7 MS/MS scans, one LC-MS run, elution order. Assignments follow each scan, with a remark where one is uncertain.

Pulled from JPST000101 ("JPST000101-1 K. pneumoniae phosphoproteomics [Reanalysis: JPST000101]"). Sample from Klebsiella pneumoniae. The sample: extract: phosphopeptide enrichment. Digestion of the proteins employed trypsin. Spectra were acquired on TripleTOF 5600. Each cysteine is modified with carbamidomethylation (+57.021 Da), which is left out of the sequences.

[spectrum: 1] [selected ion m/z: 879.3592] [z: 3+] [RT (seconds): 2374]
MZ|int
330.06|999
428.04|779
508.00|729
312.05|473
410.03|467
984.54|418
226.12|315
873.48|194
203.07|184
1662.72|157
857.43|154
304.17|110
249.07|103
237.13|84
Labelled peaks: [(249.07, "y2"), (304.17, "b2"), (984.54, "b9")]
What it could be:
- RFHTLSGGKPQMEGADDY[+79.9663]TESDD (unlikely, 30%)
- RFHTLSGGKPQMEGADDYT[+79.9663]ESDD (unlikely, 15%)
- RFHTLSGGKPQMEGADDYTES[+79.9663]DD (unlikely, 15%)
- another sequence or form (possible, 40%)
The doubt is over which residue is modified.

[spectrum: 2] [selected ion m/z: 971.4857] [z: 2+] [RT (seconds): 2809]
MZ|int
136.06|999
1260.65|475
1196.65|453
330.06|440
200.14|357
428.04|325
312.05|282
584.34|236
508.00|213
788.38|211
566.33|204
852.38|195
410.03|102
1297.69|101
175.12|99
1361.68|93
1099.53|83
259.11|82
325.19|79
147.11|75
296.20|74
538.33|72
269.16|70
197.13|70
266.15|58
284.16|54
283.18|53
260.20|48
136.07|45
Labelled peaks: [(147.11, "y1"), (260.20, "y2"), (852.38, "y7"), (1260.65, "y11"), (1361.68, "y12"), (200.14, "b2"), (788.38, "y7-CH4SO"), (1196.65, "y11-CH4SO"), (269.16, "b3-H3PO4"), (584.34, "b6-H3PO4"), (296.20, "PVV internal")]
What it could be:
- AKS[+79.9663]TLTPVVISNM[+15.9949]DEIK (possible, 45%)
- AKSTLT[+79.9663]PVVISNM[+15.9949]DEIK (unlikely, 25%)
- AKST[+79.9663]LTPVVISNM[+15.9949]DEIK (unlikely, 15%)
The doubt is over which residue is modified.

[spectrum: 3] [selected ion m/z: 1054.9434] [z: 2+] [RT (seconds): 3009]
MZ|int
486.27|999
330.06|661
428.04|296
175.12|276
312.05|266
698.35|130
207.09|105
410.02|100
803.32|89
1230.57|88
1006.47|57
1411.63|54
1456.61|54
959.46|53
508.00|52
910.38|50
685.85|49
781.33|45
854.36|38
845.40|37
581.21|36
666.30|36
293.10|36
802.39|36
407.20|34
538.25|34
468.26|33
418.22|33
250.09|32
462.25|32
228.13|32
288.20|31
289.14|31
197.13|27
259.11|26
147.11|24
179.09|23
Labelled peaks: [(175.12, "y1"), (486.27, "y4"), (698.35, "y6"), (959.46, "y8"), (1230.57, "y11"), (910.38, "b16 2+"), (468.26, "y4-H2O"), (407.20, "b4-H3PO4"), (666.30, "b6-H3PO4"), (781.33, "b7-H3PO4"), (197.13, "PV internal")]
What it could be:
- TVS[+79.9663]HMQDEAANFPDPVDR (possible, 60%)
- T[+79.9663]VSHMQDEAANFPDPVDR (unlikely, 35%)
The doubt is over which residue is modified.

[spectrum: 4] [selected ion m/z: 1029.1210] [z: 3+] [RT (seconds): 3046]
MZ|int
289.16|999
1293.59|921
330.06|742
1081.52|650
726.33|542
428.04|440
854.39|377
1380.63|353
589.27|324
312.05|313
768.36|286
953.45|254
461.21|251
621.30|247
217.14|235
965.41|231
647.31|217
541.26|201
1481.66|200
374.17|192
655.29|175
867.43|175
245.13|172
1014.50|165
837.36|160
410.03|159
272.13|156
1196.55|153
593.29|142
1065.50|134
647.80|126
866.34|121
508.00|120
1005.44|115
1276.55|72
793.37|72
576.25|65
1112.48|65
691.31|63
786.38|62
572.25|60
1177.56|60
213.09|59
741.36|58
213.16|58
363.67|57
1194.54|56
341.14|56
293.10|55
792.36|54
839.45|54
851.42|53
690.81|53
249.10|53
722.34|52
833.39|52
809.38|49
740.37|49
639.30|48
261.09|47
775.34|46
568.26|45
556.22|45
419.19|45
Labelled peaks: [(289.16, "y2"), (461.21, "y4"), (589.27, "y5"), (726.33, "y6"), (363.67, "y6 2+"), (854.39, "y7"), (953.45, "y8"), (1081.52, "y10"), (541.26, "y10 2+"), (1196.55, "y11"), (1293.59, "y12"), (647.31, "y12 2+"), (1380.63, "y13"), (690.81, "y13 2+"), (1481.66, "y14"), (213.16, "b2"), (866.34, "b7"), (965.41, "b8"), (1112.48, "b9"), (272.13, "y2-NH3"), (572.25, "y5-NH3"), (837.36, "y7-NH3"), (621.30, "b6-H3PO4"), (768.36, "b7-H3PO4"), (867.43, "b8-H3PO4"), (1014.50, "b9-H3PO4"), (1177.56, "b10-H3PO4"), (213.09, "PD internal"), (341.14, "PDGA internal"), (691.31, "y13 2+ isotope")]
What it could be:
- VLSDS[+79.9663]HFVFYNNTTSPDGAVQHQGDNR (possible, 55%)
- VLS[+79.9663]DSHFVFYNNTTSPDGAVQHQGDNR (possible, 45%)
The doubt is over which residue is modified.

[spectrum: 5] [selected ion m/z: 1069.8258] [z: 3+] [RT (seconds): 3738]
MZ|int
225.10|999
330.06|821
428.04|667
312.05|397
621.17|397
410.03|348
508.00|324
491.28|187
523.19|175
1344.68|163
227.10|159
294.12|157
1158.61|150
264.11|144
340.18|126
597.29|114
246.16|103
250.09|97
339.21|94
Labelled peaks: [(491.28, "y5"), (1158.61, "y11"), (1344.68, "y13"), (225.10, "b2"), (621.17, "b5"), (294.12, "b3-H3PO4"), (523.19, "b5-H3PO4"), (340.18, "PEL internal"), (597.29, "PELQE internal")]
What it could be:
- SHS[+79.9663]NDPELQEYLEQLGEHQTTSIGSSLK (possible, 60%)
- another sequence or form (possible, 40%)

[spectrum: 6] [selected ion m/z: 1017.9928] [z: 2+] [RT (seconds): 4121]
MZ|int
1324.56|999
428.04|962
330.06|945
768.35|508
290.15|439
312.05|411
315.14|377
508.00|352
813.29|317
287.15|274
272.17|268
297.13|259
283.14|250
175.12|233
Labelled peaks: [(175.12, "y1"), (290.15, "y2"), (768.35, "y6"), (1324.56, "y12"), (315.14, "b2"), (297.13, "b2-H2O"), (287.15, "a2")]
What it could be:
- QWIIGLPGDATDYSLDDR (probable, 90%)

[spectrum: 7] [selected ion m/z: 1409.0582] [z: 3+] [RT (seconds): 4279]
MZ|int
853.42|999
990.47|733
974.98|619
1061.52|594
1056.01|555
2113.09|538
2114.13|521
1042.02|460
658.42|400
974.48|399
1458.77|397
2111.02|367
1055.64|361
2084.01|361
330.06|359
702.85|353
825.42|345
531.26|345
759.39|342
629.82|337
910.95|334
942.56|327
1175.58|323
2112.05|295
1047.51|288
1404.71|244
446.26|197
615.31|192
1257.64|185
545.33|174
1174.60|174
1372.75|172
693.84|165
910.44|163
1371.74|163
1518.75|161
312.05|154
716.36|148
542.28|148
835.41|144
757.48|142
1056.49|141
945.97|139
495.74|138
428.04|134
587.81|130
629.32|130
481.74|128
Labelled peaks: -
What it could be: none found